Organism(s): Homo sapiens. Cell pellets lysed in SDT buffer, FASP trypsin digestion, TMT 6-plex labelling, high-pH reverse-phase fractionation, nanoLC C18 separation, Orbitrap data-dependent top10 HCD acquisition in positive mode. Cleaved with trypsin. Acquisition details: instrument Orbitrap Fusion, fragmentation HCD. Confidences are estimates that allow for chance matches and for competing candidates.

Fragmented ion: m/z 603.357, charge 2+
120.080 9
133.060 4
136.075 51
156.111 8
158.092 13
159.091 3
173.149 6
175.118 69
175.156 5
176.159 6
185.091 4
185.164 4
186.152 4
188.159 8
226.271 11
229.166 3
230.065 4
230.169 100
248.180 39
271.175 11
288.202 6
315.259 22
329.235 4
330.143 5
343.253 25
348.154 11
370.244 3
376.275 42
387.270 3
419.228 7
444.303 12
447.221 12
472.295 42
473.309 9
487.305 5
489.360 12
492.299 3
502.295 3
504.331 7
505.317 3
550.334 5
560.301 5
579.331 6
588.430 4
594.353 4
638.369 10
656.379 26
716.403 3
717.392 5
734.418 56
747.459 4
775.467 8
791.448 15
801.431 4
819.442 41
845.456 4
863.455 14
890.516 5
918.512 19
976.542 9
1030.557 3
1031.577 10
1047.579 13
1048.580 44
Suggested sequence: [TMT6plex]-LEPSYVIR, probability 0.50; alternatively [TMT6plex]-LEPSYVLR, probability 0.50
Mass alone cannot separate the I and L versions.
Neutral mass: 1204.699 Da
Ions assigned for the first candidate: 230.169 (cleaved tag), 175.118 (y1), 734.418 (y6), 136.075 (imm. Y), 472.295 (b2), 819.442 (b5), 656.379 (b4), 343.253 (b1), 315.259 (a1), 918.512 (b6), 791.448 (a5), 863.455 (y7), 158.092 (y1-NH3), 444.303 (a2), 447.221 (internal PSYV), 348.154 (internal PSY), 271.175 (y2-NH3), 638.369 (b4-H2O), 288.202 (y2), 717.392 (y6-NH3), 890.516 (a6), 330.143 (internal PSY-H2O), 550.334 (y4), 185.091 (internal PS), 594.353 (parent-H2O++), 801.431 (b5-H2O), 845.456 (y7-H2O), 387.270 (y3), 370.244 (y3-NH3), 716.403 (y6-H2O)